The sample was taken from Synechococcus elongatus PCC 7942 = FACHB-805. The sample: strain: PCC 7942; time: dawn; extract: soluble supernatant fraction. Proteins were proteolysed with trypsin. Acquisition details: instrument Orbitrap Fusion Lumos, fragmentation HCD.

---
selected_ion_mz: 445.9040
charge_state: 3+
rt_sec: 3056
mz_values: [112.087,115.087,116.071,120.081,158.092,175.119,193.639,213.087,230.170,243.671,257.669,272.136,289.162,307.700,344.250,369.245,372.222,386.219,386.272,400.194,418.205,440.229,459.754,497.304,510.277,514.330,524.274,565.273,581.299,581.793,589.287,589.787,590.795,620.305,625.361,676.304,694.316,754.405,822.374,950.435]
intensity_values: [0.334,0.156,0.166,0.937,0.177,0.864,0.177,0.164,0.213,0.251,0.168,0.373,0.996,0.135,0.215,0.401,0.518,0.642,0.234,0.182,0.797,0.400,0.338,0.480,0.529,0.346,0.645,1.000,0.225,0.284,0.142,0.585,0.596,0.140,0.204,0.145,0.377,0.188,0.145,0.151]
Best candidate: (tmt)-RQQEFENR
How sure: secure, 99%
Chemical formula: C53[13C]4H91N18[15N]O18
Theoretical neutral mass: 1334.6894 Da
Error: +0.6 ppm
Explained intensity: 73%
Bond coverage: 7 of 7
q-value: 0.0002
Neutral mass: 1334.690 Da
Peaks accounted for: 112.087: imm R-NH3, 120.081: imm F, 158.092: y1-NH3, 175.119: y1, 193.639: b1^2+, 230.170: tag ion, 257.669: b2^2+, 272.136: y2-NH3, 289.162: y2, 386.219: b4^2+, 386.272: b1, 400.194: y3-H2O, 418.205: y3, 440.229: prec-NH3^3+, 459.754: b5^2+, 497.304: b2-NH3, 514.330: b2, 524.274: b6^2+, 565.273: y4, 581.299: b7^2+, 581.793: b7^2+ 13C, 625.361: b3-NH3, 676.304: y5-H2O, 694.316: y5, 754.405: b4-NH3, 822.374: y6, 950.435: y7